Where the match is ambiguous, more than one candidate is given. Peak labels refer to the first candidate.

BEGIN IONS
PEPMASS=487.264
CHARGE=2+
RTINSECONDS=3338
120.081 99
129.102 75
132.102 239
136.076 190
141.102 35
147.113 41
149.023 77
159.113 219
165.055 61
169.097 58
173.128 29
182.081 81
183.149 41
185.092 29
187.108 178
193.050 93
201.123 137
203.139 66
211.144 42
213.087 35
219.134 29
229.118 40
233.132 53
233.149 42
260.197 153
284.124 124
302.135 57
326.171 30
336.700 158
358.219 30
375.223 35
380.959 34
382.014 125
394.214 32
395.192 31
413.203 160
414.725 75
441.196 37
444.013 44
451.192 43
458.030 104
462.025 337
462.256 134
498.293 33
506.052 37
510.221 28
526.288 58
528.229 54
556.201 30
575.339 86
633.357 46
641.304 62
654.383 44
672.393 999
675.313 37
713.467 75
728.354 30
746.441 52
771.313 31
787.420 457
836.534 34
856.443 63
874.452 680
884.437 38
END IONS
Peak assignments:
y(1)+ +K: 147.113
y(2)+ +L: 260.197
y(3)+ +D: 375.223
y(4)+ +S: 462.256
y(5)+ +L: 575.339
y(6)+ +P: 672.393
y(6)++: 336.700
y(7)+ +D: 787.420
y(7)++: 394.214
y(8)+ +S: 874.452
b(2)+ +VS: 187.108
b(3)+ +D: 302.135
y(1)-H2O+: 129.102
y(6)-H2O+: 654.383
y(8)-H2O+: 856.443
b(2)-H2O+: 169.097
b(3)-H2O+: 284.124
a(2)+: 159.113
int. LS-CO: 173.128
int. PL-CO: 183.149
int. DP-CO: 185.092
int. LS: 201.123
int. PL: 211.144
int. DP: 213.087
int. DL: 229.118
int. DPL: 326.171
int. SDPL: 413.203
int. PLSDL: 526.288
Ranking:
1) VSDPLSDLK (secure, 99%)
Explained intensity: 63%
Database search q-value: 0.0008
Order not fixed by the main ion series: none

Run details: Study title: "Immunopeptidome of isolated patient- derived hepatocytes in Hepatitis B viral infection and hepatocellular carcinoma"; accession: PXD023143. Organism of origin: Homo sapiens. Recorded for this sample: extract: HLA-I bound peptides (immunoprecipitation). The samples were not digested with a protease. MS/MS on Orbitrap Fusion Lumos, fragmentation by HCD.